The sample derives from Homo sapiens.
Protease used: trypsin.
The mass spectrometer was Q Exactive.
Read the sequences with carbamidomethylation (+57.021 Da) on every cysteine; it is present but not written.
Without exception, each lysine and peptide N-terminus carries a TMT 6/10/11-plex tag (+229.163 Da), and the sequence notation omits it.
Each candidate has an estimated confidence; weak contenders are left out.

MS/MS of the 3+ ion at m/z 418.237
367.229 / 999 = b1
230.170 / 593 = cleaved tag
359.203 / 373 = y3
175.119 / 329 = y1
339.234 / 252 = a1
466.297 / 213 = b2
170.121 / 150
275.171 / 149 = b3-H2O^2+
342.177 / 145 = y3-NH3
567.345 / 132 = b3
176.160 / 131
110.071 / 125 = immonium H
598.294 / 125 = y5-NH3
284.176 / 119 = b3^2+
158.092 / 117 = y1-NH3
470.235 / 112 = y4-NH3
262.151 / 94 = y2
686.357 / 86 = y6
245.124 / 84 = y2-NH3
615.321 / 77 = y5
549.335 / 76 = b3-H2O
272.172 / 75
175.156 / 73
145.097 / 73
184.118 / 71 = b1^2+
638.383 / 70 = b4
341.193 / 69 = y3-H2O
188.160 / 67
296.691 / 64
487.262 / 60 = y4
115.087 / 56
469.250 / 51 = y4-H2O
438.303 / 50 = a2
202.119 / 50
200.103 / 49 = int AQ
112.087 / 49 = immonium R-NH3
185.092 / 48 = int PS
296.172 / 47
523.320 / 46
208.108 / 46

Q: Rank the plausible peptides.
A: HVTAQQPSR
P(correct): 0.99
Alternative assignments: none